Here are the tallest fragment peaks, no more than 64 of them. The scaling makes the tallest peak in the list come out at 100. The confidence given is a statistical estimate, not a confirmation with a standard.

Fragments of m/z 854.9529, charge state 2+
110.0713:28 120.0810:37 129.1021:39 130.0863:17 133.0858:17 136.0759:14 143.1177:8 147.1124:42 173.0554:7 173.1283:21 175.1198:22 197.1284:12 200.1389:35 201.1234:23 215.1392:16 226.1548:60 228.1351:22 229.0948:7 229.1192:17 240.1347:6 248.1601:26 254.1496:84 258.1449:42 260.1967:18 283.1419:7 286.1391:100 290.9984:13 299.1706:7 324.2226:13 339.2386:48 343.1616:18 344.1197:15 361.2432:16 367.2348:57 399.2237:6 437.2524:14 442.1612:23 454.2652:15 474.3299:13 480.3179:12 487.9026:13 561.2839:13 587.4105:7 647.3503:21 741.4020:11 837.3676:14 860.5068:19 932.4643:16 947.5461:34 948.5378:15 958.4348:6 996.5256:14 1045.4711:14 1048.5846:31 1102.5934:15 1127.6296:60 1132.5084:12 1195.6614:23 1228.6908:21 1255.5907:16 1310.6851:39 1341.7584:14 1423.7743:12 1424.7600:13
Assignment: DGIIDFTSGSELLITK, almost certain, 99%
Mods: none | Calculated monoisotopic mass: 1707.8931 Da | Error: -1.1 ppm | Share of listed intensity explained: 35% | From protein: Unconventional myosin-Ic (Myo1c, Q9WTI7) | Position in protein: 1032-1047 | Residues whose order the peaks leave open: D1-G2, G9-E11
Interpreted peaks: imm(F) (120.0810), y1-H2O (129.1021), y1-NH3 (130.0863), y1 (147.1124), b2 (173.0554), y2 (248.1601), a3 (258.1449), b3 (286.1391), y3 (361.2432), b4 (399.2237), y4 (474.3299), y5 (587.4105), y8 (860.5068), y9 (947.5461), y10 (1048.5846), y11 (1195.6614), y12 (1310.6851), y13 (1423.7743)

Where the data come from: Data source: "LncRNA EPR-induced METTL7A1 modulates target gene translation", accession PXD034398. Taxon: Mus musculus. The study examines how the lncRNA EPR induces Mettl7a1 in mouse mammary gland cells and what METTL7A1 does in the cytoplasm. Mass spectrometry identified proteins co-purifying with FLAG-tagged METTL7A1 in NMuMG cells compared with mock cells, pointing to translation initiation factors and RNA-binding proteins. enzyme=trypsin. Spectra were acquired on Q Exactive.